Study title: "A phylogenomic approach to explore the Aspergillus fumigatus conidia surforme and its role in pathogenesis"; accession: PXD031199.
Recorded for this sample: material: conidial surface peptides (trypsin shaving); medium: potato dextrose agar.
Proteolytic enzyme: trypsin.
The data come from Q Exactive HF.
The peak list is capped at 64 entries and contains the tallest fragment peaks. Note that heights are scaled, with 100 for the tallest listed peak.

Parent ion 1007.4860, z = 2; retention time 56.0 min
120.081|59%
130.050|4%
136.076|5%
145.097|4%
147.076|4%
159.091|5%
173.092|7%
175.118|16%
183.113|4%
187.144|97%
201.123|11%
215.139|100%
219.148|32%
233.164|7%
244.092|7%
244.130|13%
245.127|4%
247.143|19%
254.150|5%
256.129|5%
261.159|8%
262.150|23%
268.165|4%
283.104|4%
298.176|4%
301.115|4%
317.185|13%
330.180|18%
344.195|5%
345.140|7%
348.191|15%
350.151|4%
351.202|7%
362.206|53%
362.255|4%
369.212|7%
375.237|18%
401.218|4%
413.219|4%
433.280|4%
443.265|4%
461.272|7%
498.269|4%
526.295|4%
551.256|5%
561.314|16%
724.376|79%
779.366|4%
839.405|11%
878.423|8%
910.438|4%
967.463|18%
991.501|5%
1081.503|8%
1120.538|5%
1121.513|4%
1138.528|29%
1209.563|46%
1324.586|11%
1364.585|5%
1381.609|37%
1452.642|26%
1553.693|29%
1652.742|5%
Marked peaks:
- immonium F, 120.081
- immonium Y, 136.076
- internal-TA-28, 145.097
- immonium W, 159.091
- internal-TA, 173.092
- y1, 175.118
- internal-VT-18, 183.113
- a2, 187.144
- internal-VT, 201.123
- b2, 215.139
- internal-FV-28, 219.148
- internal-IF-28, 233.164
- internal-AGD, 244.092
- y2-17, 245.127
- internal-FV, 247.143
- internal-IF, 261.159
- y2, 262.150
- internal-GDAG, 301.115
- internal-FVT-18, 330.180
- b3-18, 344.195
- internal-TAGD, 345.140
- internal-FVT, 348.191
- internal-YW, 350.151
- b3, 362.206
- y3, 375.237
- a4, 433.280
- b4-18, 443.265
- b4, 461.272
- y4, 561.314
- y5, 724.376
- y6, 839.405
- y7, 910.438
- y8, 967.463
- y9, 1081.503
- y10, 1138.528
- y11, 1209.563
- y12, 1324.586
- y13-17, 1364.585
- y13, 1381.609
- y14, 1452.642
- y15, 1553.693
Top candidate: TIFVTAGDAGNGADYWISR (99%)
Modified residues: none | Theoretical neutral mass: 2012.9592 Da | Matched intensity: 87% | Bonds covered: 17 of 18 | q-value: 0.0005 | Source protein: N-acetylglucosaminylphosphatidylinositol deacetylase (AFUA_8G00630, Q4WB08) | Order not shown by the fragments: T1-I2